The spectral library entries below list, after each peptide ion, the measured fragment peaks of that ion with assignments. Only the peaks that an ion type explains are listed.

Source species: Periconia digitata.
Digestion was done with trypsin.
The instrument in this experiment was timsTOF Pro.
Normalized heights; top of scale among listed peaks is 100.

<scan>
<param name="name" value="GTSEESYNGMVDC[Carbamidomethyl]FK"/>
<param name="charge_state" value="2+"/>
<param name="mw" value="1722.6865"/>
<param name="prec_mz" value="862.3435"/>
<mz>357.139 454.206 486.178 504.187 569.236 573.209 591.217 668.302 736.273 754.290 774.303 799.343 840.327 850.312 856.366 868.326 925.343 970.404 1056.394 1133.469 1138.428 1155.459 1203.488 1220.500 1270.484 1349.543 1413.493 1478.582 1548.593 1723.682</mz>
<height>2 2 2 6 11 2 3 8 6 4 2 4 1 3 15 4 2 13 2 7 2 3 1 15 1 5 1 4 3 100</height>
<ann>"b4-H2O" "y3" "b5-H2O" "b5" "y4" "b6-H2O" "b6" "y5" "b7-H2O" "b7" "y13-H2O^2+" "y6" "a8" "b8-H2O" "y7" "b8" "b9" "y8" "b10" "y9" "b11-NH3" "b11" "y10-NH3" "y10" "b12" "y11" "b13-NH3" "y12" "y13-NH3" "parent"</ann>
</scan>
Match probability: 0.99

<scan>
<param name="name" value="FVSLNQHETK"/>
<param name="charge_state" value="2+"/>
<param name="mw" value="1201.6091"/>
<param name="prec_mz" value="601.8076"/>
<mz>316.161 334.173 359.186 377.202 429.250 447.254 514.262 592.800 642.314 739.341 756.357 808.393 826.415 869.443 927.468 938.463 939.446 955.459 956.474 1038.498 1055.537 1202.604</mz>
<height>5 2 2 2 2 2 3 5 5 2 23 3 2 21 1 12 2 2 100 1 21 65</height>
<ann>"b3-H2O" "b3" "y3-H2O" "y3" "b4-H2O" "b4" "y4" "parent-H2O^2+" "y5" "y6-NH3" "y6" "b7-H2O" "b7" "y7" "a8" "y8-H2O" "y8-NH3" "b8" "y8" "b9-H2O" "y9" "parent"</ann>
</scan>
Match probability: 0.99

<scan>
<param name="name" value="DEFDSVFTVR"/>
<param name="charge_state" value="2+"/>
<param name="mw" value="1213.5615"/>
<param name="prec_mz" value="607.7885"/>
<mz>217.076 358.203 375.231 489.150 504.284 507.173 522.298 576.188 594.202 598.784 621.365 708.400 805.423 823.426 952.484 970.490 1214.562</mz>
<height>3 2 7 3 2 6 32 7 4 4 13 51 8 100 5 75 26</height>
<ann>"a2" "y3-NH3" "y3" "b4-H2O" "y4-H2O" "b4" "y4" "b5-H2O" "b5" "parent-H2O^2+" "y5" "y6" "y7-H2O" "y7" "y8-H2O" "y8" "parent"</ann>
</scan>
Match probability: 0.99

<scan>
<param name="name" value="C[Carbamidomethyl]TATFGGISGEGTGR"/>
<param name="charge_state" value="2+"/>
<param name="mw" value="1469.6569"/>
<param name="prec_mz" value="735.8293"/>
<mz>262.082 333.122 416.152 434.166 563.216 576.267 581.229 605.281 620.244 663.304 695.271 726.823 776.384 780.368 790.353 808.358 815.386 833.405 872.413 890.427 1019.483 1037.496 1138.536 1209.580 1239.524 1470.652</mz>
<height>3 3 6 7 3 15 5 4 2 21 3 15 7 1 3 7 1 18 2 48 2 28 12 10 2 100</height>
<ann>"b2" "b3" "b4-H2O" "b4" "b5-H2O" "y6" "b5" "y13^2+" "b6-H2O" "y7" "b7" "parent-H2O^2+" "y8" "a8" "b8-H2O" "b8" "y9-H2O" "y9" "y10-H2O" "y10" "y11-H2O" "y11" "y12" "y13" "b13" "parent"</ann>
</scan>
Match probability: 0.99

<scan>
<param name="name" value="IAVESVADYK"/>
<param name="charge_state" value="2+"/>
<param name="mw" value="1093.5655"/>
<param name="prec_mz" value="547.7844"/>
<mz>284.195 310.171 447.220 496.232 595.305 682.333 785.403 793.363 811.377 892.431 910.442 930.454 963.476 981.483</mz>
<height>2 6 3 16 11 41 4 6 99 5 100 2 2 69</height>
<ann>"b3" "y2" "y8-NH3^2+" "y4" "y5" "y6" "b8" "y7-H2O" "y7" "y8-H2O" "y8" "b9-H2O" "y9-H2O" "y9"</ann>
</scan>
Match probability: 0.99